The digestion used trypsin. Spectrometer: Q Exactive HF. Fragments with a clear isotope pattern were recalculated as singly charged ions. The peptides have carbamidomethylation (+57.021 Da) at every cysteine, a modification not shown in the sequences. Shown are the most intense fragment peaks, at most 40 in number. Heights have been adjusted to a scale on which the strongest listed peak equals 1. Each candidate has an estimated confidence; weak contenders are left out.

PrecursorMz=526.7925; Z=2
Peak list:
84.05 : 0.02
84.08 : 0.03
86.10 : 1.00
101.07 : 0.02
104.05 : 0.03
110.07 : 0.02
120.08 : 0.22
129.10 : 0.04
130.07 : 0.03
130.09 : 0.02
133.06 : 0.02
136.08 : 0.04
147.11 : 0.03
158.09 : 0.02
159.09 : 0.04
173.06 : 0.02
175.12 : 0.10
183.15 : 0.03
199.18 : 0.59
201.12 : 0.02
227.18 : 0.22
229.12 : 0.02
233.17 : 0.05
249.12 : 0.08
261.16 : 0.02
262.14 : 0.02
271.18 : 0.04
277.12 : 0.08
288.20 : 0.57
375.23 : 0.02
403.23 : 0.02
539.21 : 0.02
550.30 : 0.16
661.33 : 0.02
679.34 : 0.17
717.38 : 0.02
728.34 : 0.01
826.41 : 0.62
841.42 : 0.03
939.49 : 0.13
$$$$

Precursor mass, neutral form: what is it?
It is 1051.570 Da, since (m/z − 1.00728) × 2 gives that value.

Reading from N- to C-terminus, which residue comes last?
Arginine, R.

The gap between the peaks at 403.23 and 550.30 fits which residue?
Peak-to-peak difference 147.07; matches phenylalanine (F), residue mass 147.07.

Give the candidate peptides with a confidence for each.
ILFEFDLR, probability 0.99

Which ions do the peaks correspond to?
175.12 = y1, 288.20 = y2, 403.23 = y3, 550.30 = y4, 679.34 = y5, 826.41 = y6, 939.49 = y7, 227.18 = b2, 158.09 = y1-NH3, 271.18 = y2-NH3, 661.33 = y5-H2O, 199.18 = a2, 201.12 = int DL-CO, 229.12 = int DL, 233.17 = int LF-CO, 249.12 = int FE-CO, 261.16 = int LF, 277.12 = int FE, 539.21 = int FEFD, 84.05 = imm(E-H2O), 86.10 = imm(L/I), 120.08 = imm(F)

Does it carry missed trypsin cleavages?
No site was missed.

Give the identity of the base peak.
m/z 86.10 is due to imm(L/I), that is, the immonium ion of leucine or isoleucine.

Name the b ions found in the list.
b2.